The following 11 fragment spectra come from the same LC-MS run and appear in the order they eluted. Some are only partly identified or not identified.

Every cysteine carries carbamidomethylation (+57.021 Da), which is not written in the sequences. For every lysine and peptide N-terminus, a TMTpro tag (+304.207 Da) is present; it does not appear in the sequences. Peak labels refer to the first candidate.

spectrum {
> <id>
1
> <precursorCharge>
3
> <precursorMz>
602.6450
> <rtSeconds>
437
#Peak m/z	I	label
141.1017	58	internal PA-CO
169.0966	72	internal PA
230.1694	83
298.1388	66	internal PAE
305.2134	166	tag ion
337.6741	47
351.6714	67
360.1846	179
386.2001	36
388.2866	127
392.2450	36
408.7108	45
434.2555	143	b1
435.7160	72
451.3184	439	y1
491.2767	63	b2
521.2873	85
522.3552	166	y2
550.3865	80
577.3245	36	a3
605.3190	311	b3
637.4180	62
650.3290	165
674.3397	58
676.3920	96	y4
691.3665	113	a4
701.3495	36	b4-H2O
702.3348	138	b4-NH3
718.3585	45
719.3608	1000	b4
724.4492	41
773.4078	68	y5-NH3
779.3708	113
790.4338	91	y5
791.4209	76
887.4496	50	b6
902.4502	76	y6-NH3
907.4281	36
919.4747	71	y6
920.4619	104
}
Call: EGNNPAENGD(-18.01)AK
Estimated probability: 0.85
Calculated monoisotopic mass: 1804.9201 Da; Intensity explained: 68%; Backbone bonds with an ion: 9 of 11; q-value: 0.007

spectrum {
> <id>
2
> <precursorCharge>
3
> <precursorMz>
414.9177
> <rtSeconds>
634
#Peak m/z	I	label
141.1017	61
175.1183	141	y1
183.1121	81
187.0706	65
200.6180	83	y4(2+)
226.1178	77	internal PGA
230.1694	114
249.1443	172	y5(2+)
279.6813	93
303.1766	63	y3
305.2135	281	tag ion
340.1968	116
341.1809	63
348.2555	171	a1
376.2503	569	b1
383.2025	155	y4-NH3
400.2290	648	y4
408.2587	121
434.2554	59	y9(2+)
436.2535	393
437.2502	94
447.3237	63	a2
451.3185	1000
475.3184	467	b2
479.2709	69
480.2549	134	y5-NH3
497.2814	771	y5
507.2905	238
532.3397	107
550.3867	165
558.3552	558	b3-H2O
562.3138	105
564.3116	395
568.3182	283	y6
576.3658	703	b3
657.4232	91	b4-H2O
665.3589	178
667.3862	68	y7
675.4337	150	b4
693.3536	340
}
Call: AVTVAPPGAR
Estimated probability: 0.90
Calculated monoisotopic mass: 1241.7417 Da; Intensity explained: 60%; Backbone bonds with an ion: 8 of 9; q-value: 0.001

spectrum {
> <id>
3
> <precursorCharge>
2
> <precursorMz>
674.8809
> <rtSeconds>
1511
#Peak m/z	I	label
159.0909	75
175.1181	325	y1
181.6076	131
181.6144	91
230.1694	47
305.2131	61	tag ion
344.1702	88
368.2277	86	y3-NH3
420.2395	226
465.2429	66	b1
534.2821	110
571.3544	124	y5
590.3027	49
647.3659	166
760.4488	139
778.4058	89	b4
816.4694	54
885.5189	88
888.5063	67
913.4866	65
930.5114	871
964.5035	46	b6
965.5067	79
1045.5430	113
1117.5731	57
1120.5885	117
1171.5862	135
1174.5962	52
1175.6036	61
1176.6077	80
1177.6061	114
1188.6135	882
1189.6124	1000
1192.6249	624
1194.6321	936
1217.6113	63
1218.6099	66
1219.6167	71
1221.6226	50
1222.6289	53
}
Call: CLAEVSPLR
Estimated probability: 0.70

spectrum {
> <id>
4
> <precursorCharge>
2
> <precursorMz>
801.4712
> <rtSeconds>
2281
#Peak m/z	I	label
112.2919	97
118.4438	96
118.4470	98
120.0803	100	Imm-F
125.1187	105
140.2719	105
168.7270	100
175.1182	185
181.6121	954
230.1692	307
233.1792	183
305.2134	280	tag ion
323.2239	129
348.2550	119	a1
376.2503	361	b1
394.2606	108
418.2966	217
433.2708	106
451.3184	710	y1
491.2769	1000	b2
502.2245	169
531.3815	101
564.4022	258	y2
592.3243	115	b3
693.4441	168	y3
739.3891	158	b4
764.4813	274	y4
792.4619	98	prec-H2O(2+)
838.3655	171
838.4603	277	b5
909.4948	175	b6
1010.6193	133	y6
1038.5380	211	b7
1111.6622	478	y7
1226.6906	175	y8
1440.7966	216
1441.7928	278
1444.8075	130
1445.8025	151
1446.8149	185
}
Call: AN(+0.98)TFVAELK
Estimated probability: 0.99
Calculated monoisotopic mass: 1600.9322 Da; Intensity explained: 55%; Backbone bonds with an ion: 8 of 8; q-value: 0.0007

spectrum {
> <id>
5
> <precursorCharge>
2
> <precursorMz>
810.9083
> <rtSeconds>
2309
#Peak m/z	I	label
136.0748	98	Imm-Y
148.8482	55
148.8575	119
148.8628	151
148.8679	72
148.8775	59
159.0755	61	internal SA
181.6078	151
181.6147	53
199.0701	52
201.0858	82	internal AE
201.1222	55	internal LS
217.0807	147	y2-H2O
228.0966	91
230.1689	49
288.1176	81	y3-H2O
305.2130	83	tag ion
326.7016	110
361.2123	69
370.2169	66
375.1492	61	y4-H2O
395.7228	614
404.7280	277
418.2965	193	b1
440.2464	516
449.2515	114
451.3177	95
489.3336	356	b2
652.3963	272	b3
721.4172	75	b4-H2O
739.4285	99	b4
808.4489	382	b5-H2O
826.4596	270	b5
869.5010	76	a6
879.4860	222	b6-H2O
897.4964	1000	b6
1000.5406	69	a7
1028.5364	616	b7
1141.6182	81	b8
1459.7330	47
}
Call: LAYSSAMLSSAES
Estimated probability: 0.99
Calculated monoisotopic mass: 1619.8037 Da; Intensity explained: 61%; Backbone bonds with an ion: 8 of 12; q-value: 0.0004

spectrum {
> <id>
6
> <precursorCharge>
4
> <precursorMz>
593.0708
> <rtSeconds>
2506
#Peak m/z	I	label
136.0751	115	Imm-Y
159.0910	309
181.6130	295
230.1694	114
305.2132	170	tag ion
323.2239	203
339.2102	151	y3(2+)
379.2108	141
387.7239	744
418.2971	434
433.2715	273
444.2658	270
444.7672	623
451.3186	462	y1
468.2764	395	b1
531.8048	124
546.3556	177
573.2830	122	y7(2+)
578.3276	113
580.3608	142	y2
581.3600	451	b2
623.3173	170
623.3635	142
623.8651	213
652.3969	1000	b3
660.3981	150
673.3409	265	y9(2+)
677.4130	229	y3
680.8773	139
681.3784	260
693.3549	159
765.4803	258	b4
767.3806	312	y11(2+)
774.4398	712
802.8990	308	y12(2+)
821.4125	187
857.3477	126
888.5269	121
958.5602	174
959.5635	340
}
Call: YIAIASTTVETTDPEK with a sodium ion in place of a proton (+21.982 Da); the site is not settled
Estimated probability: 0.90

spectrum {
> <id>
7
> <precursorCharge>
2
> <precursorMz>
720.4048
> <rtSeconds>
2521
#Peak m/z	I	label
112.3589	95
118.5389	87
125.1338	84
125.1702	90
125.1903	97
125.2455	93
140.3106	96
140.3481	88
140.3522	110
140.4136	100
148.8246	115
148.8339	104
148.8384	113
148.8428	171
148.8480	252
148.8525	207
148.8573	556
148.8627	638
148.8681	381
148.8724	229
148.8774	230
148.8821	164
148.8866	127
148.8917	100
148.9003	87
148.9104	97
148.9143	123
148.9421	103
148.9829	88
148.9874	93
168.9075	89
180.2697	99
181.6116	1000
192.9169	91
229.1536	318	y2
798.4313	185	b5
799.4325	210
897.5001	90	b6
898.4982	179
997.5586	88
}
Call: STGTFVVSQPL
Estimated probability: 0.50

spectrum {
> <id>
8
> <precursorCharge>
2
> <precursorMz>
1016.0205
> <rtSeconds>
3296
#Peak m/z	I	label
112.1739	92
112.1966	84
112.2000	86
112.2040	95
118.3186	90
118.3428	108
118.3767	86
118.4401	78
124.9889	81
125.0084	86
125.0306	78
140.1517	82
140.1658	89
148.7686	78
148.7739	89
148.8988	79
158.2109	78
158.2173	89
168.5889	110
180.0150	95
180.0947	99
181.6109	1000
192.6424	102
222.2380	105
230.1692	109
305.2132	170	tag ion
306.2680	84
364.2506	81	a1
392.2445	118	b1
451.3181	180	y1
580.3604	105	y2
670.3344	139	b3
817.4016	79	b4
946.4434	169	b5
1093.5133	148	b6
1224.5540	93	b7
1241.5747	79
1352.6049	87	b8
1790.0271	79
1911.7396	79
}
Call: SYDFEFMQVEK
Estimated probability: 0.99
Calculated monoisotopic mass: 2030.0316 Da; Intensity explained: 28%; Backbone bonds with an ion: 9 of 10; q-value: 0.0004

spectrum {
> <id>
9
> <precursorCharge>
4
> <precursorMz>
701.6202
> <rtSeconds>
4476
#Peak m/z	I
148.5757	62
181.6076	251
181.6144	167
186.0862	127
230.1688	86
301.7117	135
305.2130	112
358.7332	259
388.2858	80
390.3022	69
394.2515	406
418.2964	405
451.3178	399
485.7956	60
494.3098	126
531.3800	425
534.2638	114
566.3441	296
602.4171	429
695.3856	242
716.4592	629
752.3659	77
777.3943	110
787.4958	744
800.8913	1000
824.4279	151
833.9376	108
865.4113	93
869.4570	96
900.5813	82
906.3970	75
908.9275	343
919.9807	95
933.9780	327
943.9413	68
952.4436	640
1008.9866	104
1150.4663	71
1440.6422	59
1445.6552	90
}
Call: unknown

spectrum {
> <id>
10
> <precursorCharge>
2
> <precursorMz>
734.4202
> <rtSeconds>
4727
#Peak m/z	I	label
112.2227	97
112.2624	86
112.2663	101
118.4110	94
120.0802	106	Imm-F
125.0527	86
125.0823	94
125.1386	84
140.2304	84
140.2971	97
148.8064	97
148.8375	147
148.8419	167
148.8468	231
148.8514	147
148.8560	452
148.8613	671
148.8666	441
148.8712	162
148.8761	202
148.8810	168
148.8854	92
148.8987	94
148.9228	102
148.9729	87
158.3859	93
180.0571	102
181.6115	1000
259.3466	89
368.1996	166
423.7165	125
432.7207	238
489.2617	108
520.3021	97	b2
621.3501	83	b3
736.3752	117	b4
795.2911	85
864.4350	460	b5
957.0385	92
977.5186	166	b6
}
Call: SQTDQLVLIF
Estimated probability: 0.75

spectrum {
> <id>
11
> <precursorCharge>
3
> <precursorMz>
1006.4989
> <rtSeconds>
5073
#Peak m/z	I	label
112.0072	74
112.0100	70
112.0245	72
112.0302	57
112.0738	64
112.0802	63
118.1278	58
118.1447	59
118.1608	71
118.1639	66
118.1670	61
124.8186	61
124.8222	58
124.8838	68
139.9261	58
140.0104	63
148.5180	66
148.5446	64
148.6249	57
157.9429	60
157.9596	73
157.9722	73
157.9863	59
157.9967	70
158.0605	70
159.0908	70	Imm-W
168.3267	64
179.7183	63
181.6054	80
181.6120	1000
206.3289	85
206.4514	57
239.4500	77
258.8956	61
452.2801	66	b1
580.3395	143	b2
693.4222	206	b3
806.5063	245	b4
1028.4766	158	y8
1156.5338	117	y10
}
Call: FQLLPPEPDDAFWGAPCEQPLER at M+1
Estimated probability: 0.90
Calculated monoisotopic mass: 3015.4761 Da; Intensity explained: 24%; Backbone bonds with an ion: 6 of 22; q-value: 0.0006

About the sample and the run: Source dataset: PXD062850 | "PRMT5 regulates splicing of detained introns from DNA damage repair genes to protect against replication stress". The biological material was derived from Homo sapiens. Urea lysis, reduction and alkylation, chloroform-methanol precipitation, LysC/trypsin digestion, TMT labelling, basic pH reversed-phase fractionation (96 concatenated to 24, 12 analysed), LC-MS/MS on Orbitrap Eclipse. Recorded for this sample: material: Merkel cell carcinoma cells. Cleaved with trypsin. Precursors were fragmented using HCD; instrument: Orbitrap Eclipse.